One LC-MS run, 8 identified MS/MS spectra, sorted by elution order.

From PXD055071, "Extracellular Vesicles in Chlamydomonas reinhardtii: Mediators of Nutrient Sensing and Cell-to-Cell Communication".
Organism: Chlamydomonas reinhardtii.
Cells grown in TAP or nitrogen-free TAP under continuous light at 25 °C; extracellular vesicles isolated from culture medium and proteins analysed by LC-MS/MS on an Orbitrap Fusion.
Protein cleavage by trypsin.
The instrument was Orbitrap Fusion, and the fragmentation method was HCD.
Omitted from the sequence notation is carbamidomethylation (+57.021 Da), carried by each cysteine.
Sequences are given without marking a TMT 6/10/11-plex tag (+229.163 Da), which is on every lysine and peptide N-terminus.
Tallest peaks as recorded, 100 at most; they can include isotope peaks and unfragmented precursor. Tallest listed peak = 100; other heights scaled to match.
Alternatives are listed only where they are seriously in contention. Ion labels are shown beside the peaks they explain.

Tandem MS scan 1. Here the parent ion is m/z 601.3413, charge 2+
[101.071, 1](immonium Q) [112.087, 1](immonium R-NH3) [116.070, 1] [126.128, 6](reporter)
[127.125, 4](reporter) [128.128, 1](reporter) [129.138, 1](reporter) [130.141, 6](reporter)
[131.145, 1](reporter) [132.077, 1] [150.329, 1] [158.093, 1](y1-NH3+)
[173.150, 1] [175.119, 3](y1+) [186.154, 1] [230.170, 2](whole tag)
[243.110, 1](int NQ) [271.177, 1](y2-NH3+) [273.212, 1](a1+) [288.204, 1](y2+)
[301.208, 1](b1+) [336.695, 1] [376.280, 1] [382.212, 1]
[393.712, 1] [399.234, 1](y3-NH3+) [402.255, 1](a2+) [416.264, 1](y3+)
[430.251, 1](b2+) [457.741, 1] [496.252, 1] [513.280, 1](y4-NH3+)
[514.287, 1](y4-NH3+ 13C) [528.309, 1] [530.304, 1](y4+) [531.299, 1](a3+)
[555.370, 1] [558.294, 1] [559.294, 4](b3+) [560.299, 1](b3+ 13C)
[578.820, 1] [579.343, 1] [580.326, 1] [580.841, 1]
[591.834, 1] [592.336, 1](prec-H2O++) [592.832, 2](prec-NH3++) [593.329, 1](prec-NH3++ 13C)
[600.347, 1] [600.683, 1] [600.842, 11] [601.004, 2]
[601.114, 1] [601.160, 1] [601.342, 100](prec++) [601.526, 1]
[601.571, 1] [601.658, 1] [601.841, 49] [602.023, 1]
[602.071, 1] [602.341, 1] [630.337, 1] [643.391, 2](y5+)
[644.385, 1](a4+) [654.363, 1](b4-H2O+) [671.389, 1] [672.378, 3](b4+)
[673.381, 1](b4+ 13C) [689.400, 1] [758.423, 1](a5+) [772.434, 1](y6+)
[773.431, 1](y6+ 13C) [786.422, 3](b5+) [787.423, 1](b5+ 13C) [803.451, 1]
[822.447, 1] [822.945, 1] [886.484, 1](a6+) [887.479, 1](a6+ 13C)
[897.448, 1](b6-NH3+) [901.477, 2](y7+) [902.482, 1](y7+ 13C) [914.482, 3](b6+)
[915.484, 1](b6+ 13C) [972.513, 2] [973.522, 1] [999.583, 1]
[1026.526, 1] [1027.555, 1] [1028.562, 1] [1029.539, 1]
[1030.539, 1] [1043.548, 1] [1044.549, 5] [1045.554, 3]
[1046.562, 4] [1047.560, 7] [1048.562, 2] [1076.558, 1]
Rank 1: AEEINQLR - confident
Modifications: only the fixed ones; Observed mass: 1200.668 Da

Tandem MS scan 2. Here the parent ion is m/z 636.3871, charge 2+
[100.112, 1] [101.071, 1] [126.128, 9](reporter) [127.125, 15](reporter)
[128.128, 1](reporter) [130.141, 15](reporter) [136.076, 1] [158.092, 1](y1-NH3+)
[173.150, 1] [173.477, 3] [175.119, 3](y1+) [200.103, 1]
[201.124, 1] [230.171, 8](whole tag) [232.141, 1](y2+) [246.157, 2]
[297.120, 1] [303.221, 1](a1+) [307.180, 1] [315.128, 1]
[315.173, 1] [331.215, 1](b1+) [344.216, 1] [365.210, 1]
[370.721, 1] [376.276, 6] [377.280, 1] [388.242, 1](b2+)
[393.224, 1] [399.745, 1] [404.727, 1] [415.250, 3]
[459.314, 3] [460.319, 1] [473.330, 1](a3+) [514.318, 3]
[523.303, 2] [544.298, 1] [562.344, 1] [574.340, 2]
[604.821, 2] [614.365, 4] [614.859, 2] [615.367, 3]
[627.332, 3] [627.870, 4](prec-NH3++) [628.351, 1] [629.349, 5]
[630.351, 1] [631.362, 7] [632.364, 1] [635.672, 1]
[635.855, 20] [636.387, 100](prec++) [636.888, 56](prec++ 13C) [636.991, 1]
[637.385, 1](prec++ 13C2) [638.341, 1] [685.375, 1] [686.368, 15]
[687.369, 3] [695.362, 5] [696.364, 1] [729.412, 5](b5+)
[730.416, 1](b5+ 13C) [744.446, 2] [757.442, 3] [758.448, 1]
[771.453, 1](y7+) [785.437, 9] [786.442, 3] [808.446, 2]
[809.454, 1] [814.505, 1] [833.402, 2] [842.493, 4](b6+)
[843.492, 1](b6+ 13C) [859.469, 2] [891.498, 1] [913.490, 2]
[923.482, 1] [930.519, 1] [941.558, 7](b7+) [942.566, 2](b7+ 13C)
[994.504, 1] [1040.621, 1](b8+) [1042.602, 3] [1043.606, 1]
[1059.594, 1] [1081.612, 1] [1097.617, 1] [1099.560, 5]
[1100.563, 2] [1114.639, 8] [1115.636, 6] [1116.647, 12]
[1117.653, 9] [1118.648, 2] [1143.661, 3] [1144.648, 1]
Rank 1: TGLNNIVVGR - confident
Modifications: only the fixed ones; Observed mass: 1270.760 Da

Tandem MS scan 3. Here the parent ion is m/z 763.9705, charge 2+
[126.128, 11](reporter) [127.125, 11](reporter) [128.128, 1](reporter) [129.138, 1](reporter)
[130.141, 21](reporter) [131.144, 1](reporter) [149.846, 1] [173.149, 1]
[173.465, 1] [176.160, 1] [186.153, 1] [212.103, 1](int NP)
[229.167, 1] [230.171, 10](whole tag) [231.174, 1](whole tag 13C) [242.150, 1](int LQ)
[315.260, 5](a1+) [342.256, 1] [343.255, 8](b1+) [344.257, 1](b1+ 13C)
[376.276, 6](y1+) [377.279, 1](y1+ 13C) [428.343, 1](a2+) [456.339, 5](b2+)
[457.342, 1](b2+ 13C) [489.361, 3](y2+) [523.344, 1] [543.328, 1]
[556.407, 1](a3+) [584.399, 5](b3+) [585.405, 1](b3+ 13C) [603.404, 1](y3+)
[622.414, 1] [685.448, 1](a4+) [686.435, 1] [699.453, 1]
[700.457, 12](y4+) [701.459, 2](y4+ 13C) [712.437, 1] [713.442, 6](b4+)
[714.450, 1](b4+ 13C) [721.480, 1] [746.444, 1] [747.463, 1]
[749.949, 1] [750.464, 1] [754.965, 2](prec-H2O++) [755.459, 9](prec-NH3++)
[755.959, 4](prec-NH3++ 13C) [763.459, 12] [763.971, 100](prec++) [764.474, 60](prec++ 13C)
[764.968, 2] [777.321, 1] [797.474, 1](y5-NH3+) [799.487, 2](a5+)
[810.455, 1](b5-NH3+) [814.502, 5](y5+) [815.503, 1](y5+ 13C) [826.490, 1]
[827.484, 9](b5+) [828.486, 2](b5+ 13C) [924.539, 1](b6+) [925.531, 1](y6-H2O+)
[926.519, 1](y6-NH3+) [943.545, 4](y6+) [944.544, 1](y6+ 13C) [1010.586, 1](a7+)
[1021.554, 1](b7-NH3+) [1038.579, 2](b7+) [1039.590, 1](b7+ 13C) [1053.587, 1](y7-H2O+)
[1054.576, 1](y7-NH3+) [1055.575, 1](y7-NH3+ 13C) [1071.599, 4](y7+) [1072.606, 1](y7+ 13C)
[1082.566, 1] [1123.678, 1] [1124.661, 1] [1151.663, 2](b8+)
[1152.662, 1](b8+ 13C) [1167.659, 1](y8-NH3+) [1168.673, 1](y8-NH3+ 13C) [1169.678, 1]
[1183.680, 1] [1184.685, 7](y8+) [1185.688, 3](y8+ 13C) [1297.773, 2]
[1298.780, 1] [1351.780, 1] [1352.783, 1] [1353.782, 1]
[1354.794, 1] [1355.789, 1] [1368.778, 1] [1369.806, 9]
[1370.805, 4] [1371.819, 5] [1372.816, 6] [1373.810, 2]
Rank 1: ILQENPNLK - confident
Modifications: only the fixed ones; Observed mass: 1525.926 Da

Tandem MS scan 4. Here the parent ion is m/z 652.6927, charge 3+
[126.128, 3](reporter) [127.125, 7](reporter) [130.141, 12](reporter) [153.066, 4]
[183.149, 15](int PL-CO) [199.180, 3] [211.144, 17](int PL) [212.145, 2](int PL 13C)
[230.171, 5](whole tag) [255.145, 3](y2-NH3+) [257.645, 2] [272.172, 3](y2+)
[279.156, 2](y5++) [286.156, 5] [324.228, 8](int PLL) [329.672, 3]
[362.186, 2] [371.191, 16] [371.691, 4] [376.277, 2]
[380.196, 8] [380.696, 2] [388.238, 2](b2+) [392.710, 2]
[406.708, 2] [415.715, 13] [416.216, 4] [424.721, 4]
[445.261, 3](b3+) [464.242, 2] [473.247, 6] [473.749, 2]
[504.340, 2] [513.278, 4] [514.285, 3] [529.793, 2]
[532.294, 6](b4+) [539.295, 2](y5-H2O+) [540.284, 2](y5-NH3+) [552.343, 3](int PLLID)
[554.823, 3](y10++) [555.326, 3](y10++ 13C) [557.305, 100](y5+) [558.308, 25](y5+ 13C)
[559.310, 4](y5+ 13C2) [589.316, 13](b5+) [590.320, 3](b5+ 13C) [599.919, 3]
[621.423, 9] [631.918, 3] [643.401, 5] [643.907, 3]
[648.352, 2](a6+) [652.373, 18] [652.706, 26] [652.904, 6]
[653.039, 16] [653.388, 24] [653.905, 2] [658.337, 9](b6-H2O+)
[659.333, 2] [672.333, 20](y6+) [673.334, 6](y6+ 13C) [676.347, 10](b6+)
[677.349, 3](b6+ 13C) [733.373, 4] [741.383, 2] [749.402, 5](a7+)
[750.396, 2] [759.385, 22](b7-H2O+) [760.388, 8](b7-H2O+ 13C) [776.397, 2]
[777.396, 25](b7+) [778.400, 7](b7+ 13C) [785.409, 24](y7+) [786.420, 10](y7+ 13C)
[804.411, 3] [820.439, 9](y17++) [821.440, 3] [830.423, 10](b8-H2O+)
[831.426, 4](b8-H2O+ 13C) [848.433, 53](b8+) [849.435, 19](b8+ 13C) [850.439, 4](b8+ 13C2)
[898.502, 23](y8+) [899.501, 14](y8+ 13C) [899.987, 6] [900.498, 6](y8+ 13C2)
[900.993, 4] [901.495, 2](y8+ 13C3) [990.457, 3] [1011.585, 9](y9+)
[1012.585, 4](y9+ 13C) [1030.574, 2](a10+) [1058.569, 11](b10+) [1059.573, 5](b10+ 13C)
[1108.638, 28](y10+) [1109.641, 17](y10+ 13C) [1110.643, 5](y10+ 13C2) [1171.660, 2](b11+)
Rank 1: SAGSGSTAPLLIDPSTPR - confident
Modifications: only the fixed ones; Observed mass: 1955.056 Da

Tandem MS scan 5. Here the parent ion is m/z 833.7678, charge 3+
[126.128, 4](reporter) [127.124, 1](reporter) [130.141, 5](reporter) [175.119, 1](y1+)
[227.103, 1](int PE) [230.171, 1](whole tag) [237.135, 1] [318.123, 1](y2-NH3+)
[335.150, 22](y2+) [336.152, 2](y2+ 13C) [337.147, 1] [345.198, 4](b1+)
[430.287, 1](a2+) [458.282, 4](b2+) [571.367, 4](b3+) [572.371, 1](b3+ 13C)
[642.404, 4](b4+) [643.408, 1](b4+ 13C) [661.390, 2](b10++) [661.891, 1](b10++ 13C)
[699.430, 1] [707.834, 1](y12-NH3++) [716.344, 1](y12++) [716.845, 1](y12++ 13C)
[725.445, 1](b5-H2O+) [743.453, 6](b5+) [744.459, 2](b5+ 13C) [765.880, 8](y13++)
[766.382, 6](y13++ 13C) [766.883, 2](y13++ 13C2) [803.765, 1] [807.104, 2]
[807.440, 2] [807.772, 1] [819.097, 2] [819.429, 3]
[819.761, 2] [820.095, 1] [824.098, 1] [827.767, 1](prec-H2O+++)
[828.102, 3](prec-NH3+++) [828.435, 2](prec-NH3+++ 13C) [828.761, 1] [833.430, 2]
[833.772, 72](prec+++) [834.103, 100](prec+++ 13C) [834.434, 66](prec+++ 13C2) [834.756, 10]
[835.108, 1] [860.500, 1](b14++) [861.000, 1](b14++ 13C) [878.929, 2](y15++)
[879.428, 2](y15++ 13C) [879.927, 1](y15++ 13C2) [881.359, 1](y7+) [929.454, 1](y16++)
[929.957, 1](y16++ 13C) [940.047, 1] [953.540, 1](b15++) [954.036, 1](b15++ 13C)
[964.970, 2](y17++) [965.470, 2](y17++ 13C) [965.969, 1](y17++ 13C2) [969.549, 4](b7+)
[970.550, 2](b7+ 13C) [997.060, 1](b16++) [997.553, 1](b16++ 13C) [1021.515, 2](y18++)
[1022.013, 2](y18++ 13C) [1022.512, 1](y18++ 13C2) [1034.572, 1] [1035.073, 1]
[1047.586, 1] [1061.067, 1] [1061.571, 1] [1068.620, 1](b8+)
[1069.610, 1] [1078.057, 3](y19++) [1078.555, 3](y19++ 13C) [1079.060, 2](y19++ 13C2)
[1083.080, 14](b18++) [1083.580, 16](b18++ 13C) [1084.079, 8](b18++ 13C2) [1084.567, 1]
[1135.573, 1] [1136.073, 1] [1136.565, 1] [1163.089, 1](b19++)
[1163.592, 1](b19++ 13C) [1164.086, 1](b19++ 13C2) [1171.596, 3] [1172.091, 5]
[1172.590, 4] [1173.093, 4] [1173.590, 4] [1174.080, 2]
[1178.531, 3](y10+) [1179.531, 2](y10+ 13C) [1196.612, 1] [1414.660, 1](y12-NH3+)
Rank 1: DILATPEVPRPSLTWSGDCR - confident
Modifications: only the fixed ones; Observed mass: 2498.282 Da

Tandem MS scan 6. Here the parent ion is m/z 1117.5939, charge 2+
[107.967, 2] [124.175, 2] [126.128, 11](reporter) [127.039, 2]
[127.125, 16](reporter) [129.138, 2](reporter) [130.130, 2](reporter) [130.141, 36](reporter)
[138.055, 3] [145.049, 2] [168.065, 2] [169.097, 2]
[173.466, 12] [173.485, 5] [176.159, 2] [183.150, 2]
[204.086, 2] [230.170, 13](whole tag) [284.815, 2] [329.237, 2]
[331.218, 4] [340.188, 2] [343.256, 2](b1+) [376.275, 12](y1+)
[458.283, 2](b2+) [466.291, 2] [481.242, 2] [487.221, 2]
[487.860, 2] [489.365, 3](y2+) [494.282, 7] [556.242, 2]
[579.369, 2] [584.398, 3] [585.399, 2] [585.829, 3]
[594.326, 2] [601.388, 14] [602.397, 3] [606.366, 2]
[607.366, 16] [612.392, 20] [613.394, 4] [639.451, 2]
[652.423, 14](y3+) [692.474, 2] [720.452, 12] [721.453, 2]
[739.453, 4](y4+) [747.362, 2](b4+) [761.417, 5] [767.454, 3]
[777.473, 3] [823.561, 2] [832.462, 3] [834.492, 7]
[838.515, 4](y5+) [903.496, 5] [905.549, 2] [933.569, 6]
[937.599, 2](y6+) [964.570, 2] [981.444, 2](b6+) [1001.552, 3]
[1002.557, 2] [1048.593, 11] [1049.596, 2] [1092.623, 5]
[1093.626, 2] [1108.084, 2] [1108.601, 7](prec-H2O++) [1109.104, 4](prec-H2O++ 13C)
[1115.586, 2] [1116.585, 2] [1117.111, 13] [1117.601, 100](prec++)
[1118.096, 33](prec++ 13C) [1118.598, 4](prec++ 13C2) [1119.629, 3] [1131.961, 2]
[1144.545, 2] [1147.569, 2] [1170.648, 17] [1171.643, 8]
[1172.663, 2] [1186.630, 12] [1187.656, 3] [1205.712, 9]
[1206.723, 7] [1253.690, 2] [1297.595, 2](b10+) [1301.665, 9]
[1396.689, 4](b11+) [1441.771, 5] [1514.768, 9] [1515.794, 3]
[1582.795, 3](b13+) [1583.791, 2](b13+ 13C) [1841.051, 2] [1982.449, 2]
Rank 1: IDCEFSGSTAVVSYLK - confident
Modifications: only the fixed ones; Observed mass: 2233.173 Da

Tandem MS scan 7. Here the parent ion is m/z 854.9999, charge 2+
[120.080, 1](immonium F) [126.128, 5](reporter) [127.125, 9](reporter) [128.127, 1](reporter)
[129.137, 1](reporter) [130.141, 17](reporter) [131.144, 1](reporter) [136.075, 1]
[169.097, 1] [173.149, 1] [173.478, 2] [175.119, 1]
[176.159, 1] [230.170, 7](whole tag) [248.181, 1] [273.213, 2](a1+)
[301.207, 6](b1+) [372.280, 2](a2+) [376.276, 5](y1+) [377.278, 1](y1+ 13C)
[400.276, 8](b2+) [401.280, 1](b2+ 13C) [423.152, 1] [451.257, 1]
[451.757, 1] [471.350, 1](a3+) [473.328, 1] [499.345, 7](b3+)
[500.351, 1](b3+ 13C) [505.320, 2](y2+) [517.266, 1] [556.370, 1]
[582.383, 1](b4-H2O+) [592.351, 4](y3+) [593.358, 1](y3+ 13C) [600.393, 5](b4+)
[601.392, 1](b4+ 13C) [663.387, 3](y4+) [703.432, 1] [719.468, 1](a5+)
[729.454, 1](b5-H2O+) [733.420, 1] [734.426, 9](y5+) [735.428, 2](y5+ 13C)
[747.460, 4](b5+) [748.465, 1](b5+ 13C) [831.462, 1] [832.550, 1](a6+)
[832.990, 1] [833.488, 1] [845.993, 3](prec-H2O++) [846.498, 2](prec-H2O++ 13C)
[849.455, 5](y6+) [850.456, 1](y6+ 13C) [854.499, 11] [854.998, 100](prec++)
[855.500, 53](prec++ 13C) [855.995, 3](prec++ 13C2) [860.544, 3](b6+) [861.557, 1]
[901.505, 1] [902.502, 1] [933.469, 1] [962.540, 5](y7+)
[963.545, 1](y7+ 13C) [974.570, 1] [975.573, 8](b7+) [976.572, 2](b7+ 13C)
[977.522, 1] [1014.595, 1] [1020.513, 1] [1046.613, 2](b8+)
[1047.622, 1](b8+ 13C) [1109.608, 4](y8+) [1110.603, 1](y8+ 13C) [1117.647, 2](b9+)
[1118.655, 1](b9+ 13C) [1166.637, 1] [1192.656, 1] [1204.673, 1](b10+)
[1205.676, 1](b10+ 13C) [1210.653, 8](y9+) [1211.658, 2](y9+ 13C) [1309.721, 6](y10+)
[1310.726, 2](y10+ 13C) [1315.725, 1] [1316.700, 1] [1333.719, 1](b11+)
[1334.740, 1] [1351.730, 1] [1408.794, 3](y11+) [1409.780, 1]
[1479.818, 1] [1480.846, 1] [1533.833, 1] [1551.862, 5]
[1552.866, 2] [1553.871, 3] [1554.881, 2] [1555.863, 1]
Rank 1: AVVTFLDAASEK - confident
Modifications: only the fixed ones; Observed mass: 1707.985 Da

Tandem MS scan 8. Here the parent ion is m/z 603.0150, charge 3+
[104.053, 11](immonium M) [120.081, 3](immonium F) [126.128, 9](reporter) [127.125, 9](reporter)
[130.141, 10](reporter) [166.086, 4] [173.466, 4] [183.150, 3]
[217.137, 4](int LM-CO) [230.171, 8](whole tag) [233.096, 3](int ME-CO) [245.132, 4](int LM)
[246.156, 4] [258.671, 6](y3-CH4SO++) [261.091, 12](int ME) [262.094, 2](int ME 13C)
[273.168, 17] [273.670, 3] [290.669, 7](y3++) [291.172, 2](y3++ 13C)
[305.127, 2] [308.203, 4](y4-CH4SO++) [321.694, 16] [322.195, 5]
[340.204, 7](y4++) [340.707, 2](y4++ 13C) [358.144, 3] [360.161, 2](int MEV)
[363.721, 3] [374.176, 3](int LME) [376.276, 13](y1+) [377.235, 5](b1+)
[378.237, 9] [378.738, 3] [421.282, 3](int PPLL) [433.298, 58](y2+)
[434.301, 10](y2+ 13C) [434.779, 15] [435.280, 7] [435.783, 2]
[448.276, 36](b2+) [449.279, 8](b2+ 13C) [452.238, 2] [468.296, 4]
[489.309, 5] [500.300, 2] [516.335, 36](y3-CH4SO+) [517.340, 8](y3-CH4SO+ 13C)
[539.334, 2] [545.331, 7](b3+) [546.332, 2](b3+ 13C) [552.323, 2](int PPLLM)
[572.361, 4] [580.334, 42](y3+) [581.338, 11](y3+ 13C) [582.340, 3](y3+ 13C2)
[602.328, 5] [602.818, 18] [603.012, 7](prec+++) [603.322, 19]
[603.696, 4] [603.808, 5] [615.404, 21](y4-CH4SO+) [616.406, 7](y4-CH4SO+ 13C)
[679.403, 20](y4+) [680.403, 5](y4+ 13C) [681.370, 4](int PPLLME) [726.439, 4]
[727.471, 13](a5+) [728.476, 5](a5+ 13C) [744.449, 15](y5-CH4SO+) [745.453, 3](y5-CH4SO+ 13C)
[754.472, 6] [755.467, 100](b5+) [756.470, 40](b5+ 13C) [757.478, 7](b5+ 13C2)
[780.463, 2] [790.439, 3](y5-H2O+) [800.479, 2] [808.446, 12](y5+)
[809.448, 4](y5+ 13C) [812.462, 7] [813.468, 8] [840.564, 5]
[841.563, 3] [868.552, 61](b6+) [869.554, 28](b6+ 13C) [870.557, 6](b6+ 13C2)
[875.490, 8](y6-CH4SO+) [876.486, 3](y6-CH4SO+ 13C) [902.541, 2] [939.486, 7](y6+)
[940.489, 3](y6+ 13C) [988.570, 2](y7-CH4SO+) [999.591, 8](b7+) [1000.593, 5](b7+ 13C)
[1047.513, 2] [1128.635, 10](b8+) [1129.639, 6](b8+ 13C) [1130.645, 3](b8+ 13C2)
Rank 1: FAPPLLMEVM(ox)GK - confident
Modifications: oxidation on M10; Observed mass: 1806.023 Da